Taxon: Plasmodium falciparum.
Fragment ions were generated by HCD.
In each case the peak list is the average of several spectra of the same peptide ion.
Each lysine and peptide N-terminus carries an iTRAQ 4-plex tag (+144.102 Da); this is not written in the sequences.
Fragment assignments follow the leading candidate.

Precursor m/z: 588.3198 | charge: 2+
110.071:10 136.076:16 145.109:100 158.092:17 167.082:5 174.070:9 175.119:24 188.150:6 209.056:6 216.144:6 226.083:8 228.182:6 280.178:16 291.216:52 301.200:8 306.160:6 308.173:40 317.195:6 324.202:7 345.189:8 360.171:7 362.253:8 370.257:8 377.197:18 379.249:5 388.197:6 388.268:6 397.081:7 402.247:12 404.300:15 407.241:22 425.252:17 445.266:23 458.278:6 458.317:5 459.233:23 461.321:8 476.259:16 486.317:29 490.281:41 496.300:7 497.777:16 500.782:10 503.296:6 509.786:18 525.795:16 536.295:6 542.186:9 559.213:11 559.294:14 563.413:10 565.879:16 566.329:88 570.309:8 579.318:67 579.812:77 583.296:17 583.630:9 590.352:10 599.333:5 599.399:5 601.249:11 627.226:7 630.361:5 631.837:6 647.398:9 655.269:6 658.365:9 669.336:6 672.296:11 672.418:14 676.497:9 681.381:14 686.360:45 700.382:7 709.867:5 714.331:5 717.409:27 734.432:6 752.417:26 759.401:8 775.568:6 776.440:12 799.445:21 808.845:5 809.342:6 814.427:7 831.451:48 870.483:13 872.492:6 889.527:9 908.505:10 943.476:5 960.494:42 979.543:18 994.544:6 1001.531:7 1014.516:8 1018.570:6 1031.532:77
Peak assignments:
mz,ion
145.11,whole tag
158.09,y1-NH3
175.12,y1
188.15,a1
216.14,b1
306.16,y2
317.20,a2
345.19,b2
360.17,y3-NH3
377.20,y3
459.23,b3
490.28,y4
579.32,precursor-H2O^2+
579.81,precursor-NH3^2+
658.37,a5
669.34,b5-NH3
686.36,b5
700.38,y6-NH3
717.41,y6
799.45,b6
814.43,y7-NH3
831.45,y7
870.48,b7
943.48,y8-NH3
960.49,y8
Possible peptides: {"AENQVLAMR": "99%"}
Theoretical neutral mass: 1174.6250 Da
Share of listed intensity explained: 39%
Bond coverage: 7 of 8
Order not fixed by the main ion series: Q4-V5